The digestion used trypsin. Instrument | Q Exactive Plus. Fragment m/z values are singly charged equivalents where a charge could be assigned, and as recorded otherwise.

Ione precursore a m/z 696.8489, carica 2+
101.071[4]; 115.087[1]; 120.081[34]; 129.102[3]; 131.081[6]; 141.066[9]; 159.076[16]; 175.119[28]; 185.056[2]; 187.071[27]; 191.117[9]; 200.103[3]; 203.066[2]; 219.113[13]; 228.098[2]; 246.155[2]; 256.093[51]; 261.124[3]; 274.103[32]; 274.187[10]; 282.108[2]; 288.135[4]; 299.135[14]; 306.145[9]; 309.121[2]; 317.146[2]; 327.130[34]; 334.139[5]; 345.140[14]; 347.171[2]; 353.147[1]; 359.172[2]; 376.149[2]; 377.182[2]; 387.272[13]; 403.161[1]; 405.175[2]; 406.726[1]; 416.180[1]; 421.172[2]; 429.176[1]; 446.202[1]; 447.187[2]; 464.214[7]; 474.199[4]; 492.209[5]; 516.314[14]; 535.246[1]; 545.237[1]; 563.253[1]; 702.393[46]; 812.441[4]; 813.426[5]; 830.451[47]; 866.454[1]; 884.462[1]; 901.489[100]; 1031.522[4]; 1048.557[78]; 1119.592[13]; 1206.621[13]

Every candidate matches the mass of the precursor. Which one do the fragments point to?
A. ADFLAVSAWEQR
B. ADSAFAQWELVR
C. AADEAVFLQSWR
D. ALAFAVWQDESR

Answer: B, ADSAFAQWELVR. Ion matches (b and y): 4 for A, 14 for B, 1 for C and 1 for D.

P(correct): 99%
Fragment annotation: 175.119 -> y1, 274.187 -> y2, 387.272 -> y3, 516.314 -> y4, 702.393 -> y5, 830.451 -> y6, 901.489 -> y7, 1048.557 -> y8, 1119.592 -> y9, 1206.621 -> y10, 187.071 -> b2, 274.103 -> b3, 345.140 -> b4, 492.209 -> b5, 812.441 -> y6-H2O, 813.426 -> y6-NH3, 406.726 -> y6-H2O++, 884.462 -> y7-NH3, 1031.522 -> y8-NH3, 256.093 -> b3-H2O, 327.130 -> b4-H2O, 474.199 -> b5-H2O, 545.237 -> b6-H2O, 159.076 -> a2, 317.146 -> a4, 464.214 -> a5, 185.056 -> internal-DS-H2O, 191.117 -> internal-AF-CO, 200.103 -> internal-AQ, 203.066 -> internal-DS, 219.113 -> internal-AF, 288.135 -> internal-SAF-H2O, 306.145 -> internal-SAF, 347.171 -> internal-FAQ, 377.182 -> internal-SAFA, 421.172 -> internal-DSAF, 101.071 -> imm Q, 120.081 -> imm F